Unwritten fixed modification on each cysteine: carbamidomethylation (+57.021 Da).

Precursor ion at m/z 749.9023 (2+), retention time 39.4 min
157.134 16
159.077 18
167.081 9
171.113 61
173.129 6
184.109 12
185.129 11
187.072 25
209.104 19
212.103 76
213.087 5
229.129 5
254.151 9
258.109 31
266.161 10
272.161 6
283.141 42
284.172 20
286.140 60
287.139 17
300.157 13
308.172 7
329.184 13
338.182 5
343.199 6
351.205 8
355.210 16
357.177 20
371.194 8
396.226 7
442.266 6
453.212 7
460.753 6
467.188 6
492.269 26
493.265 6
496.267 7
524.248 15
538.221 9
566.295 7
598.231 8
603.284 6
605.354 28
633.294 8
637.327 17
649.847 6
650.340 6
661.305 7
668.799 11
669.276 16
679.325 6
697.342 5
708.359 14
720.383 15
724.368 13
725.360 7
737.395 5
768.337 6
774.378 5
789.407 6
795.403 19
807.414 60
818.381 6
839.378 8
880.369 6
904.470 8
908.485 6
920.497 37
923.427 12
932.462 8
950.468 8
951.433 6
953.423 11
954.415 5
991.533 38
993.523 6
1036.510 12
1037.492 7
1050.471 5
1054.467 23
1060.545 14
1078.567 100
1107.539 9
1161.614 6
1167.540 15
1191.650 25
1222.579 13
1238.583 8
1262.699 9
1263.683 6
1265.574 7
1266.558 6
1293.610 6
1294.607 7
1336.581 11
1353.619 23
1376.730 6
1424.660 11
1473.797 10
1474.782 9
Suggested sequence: SLHDALAVLAETMK
Confidence: high
Modified residues: none
Elemental formula: C65H111N17O21S
Calculated monoisotopic mass: 1497.7861 Da
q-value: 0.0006
Neutral mass: 1497.790 Da
Ions assigned:
173.129	a2
338.182	b3
396.226	y7++
453.212	b4
524.248	b5
637.327	b6
649.847	y12++
708.359	b7
1161.614	y11
Probably co-isolated: VADALTNAVAHVDDMPNALSALSDLHAHK (4+, m/z 749.88): b2 171.113, y2 284.172, b3 286.140, y3 355.210, b4 357.177, y4 492.269, y5 605.354, y6 720.383, y7 807.414, y8 920.497, y9 991.533, y10 1078.567, y11 1191.650, y13 1376.730

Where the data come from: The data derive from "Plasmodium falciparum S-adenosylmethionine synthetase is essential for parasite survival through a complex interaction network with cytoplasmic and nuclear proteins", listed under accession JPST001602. Proteins were digested with trypsin. Method used for fragmentation: HCD.